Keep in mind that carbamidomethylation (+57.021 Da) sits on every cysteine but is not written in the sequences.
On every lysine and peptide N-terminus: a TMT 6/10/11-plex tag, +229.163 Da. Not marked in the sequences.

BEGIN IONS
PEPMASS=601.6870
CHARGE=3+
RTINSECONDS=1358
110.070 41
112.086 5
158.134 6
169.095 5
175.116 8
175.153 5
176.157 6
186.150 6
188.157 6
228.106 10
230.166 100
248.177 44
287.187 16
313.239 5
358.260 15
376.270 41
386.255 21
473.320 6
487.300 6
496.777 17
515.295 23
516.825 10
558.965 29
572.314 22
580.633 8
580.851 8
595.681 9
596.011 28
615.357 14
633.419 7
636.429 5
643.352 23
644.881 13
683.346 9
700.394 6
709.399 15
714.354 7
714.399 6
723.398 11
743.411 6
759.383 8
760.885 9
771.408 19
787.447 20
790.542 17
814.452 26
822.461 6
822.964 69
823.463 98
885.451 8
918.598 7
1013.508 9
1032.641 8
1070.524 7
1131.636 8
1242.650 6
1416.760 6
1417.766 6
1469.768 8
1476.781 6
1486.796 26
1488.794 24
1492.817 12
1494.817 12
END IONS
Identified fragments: 230.166 tag ion, 287.187 b1, 358.260 a2, 376.270 y1, 386.255 b2, 487.300 a3, 515.295 b3, 516.825 y5++, 572.314 b4, 580.851 y6++, 595.681 precursor-H2O+++, 596.011 precursor-NH3+++, 615.357 a5, 643.352 b5, 644.881 y8++, 700.394 y9-H2O++, 709.399 y9++, 714.399 b10++, 743.411 a6, 771.408 b6, 790.542 y3, 885.451 b7, 918.598 y4, 1013.508 b8, 1032.641 y5, 1070.524 b9
Likeliest peptide: GVEGAQNQGKK (0.99)
Theoretical neutral mass: 1802.0619 Da
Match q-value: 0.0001
Source protein: Ribosome-binding protein 1 (Rrbp1, Q99PL5)
Organism: Mus musculus
Observed mass: 1802.039 Da
Order not shown by the fragments: none

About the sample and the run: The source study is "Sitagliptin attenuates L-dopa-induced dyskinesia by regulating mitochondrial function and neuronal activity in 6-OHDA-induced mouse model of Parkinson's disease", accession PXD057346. Source organism: Mus musculus. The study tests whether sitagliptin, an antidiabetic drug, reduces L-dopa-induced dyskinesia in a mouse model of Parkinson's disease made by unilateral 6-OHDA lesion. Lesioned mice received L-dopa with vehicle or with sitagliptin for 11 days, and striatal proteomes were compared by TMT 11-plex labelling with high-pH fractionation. The sample: run type: fraction series; material: striatum; mixed conditions: vehicle + L-dopa and sitagliptin + L-dopa; fraction: fraction 01. The digest was prepared with trypsin. Instrument: Orbitrap Exploris 240 (fragmentation by HCD).